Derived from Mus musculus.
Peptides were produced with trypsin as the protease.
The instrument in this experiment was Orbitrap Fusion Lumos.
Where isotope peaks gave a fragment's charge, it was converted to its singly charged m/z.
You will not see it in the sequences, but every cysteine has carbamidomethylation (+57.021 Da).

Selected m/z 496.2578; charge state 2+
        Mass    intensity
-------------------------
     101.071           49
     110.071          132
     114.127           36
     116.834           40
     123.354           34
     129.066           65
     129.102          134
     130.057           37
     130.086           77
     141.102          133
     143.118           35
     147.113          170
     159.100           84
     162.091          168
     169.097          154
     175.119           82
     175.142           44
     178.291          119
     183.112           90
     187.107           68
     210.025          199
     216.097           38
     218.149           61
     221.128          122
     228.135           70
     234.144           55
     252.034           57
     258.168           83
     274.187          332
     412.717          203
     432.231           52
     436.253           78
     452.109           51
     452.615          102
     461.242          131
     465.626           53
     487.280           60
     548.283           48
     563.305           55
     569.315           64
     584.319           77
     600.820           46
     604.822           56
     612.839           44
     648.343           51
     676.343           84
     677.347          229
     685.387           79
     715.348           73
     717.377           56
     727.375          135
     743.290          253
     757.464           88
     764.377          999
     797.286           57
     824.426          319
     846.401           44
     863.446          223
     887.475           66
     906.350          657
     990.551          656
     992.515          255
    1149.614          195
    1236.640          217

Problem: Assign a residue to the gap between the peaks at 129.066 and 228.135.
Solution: The spacing comes out at 99.069. That corresponds to valine (V), residue mass 99.068.

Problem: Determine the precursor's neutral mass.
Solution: The value is 990.501 Da, the product of (m/z − 1.00728) and 2.

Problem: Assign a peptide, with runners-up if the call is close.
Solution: GAVSNSELSK
P(correct): 0.99

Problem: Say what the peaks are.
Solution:
y7+ 764.377
y6+ 677.347
y8+ 863.446
y1+ 147.113
y1-H2O+ 129.102
y1-NH3+ 130.086
b3+ 228.135
b2+ 129.066
y2+ 234.144
y5+ 563.305
y8++ 432.231
a2+ 101.071

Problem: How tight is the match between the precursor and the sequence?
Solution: Using the theoretical m/z of 496.2564, one obtains an error of +2.9 ppm.

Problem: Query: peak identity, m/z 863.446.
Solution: That's y8+ at m/z 863.446, in other words the last 8 residues (VSNSELSK), charge 1+.